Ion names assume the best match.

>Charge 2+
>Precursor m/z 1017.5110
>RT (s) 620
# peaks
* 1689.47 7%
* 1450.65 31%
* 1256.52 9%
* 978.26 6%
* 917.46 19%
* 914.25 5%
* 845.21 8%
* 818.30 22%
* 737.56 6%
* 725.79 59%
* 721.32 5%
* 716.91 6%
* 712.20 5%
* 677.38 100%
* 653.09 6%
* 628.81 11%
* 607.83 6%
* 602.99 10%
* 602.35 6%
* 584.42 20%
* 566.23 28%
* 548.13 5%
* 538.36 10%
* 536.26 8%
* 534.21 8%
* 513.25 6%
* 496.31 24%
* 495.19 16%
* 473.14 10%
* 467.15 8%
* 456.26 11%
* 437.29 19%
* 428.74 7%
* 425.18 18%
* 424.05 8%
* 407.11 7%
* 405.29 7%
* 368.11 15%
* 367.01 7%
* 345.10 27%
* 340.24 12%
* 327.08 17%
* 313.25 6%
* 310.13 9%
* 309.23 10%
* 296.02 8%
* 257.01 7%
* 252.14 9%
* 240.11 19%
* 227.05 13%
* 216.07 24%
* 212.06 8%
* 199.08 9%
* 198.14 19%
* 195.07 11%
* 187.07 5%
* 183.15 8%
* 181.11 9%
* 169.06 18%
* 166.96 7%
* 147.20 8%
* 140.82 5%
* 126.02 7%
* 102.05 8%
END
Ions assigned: 198.14: b(2)-H2O, 216.07: b(2), 327.08: b(3)-H2O or y(3)-H2O, 345.10: b(3) or y(3), 424.05: b(4)-H2O, 425.18: b(4)-NH3, 456.26: y(4)-NH3, 473.14: y(4), 495.19: b(5)-H2O, 496.31: b(5)-NH3, 513.25: b(5), 566.23: b(6)-H2O, 584.42: b(6) or y(5)-H2O, 602.35: y(5), 628.81: y(11)^2, 677.38: y(12)^2, 725.79: y(13)^2, 818.30: y(7), 917.46: y(8), 1256.52: y(11), 1450.65: y(13)
Best candidate: QSEPAAPPPLEVSEEQVAR [0.99]
Molecular formula: C87H140N24O32
Mass error: +0.4 ppm
Share of listed intensity explained: 57%
Bonds covered: 9 of 18
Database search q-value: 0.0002
Residues whose order the peaks leave open: Q1-S2, E3-A5, P9-E11, S13-E14, Q16-R19

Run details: The digestion used trypsin. Acquisition was done on Orbitrap Fusion Lumos. Low-resolution MS/MS; allow 0.5 m/z on fragment masses.